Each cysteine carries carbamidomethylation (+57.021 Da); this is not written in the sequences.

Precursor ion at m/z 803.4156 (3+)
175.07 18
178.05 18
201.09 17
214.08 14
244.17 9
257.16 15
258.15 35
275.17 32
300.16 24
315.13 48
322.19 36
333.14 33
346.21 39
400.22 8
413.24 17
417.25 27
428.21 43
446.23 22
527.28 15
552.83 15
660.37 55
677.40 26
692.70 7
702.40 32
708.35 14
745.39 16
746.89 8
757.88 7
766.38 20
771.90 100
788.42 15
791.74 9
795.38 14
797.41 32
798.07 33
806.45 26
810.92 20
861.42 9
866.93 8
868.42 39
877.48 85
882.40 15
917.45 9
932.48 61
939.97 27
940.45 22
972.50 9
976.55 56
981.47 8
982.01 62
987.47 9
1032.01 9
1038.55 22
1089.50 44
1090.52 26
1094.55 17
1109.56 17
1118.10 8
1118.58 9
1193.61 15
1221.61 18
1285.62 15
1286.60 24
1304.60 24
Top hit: SSGTIVKDEGDGGTKVAEFLAAQK, 99%
Modified residues: none
Monoisotopic mass: 2407.2231 Da
Matched intensity: 68%
Bond coverage: 17 of 23
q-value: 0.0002
From protein: Electron transfer flavoprotein subunit beta (fixA, Q0RDG6)
Residues: 236-259
Precursor neutral mass: 2407.225 Da
Order not shown by the fragments: G3-T4, G10-D11, G12-T14, Q23-K24
Peak assignments: y2 = 275.17, y3 = 346.21, y4 = 417.25, y6 = 677.40, y7 = 806.45, y8 = 877.48, y9 = 976.55, y10++ = 552.83, y13++ = 660.37, y16++ = 810.92, y17++ = 868.42, y18++ = 932.48, y19++ = 982.01, y20++ = 1038.55, y22+++ = 745.39, b2 = 175.07, b4 = 333.14, b5 = 446.23, b8 = 788.42, b9 = 917.45, b11 = 1089.50, b14 = 1304.60, b16++ = 766.38, b19++ = 939.97, b21++ = 1032.01, y2-NH3 = 258.15, y4-NH3 = 400.22, y5-NH3++ = 257.16, b3-H2O = 214.08, b4-H2O = 315.13, b5-H2O = 428.21, b6-H2O = 527.28, b14-H2O = 1286.60, b16-NH3++ = 757.88, parent-H2O+++ = 797.41, internal-AE = 201.09, internal-VAE = 300.16

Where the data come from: Source organism: Frankia alni. Pellets lysed in LDS buffer with bead-beating, short SDS-PAGE, single-band in-gel reduction, iodoacetamide alkylation and trypsin digestion. NanoLC C18 60 min gradient on a Q Exactive HF, Top20 data-dependent acquisition, spectral counting. Sample details: strain: ACN14a. Proteolysis: trypsin. Spectrometer: Q Exactive HF.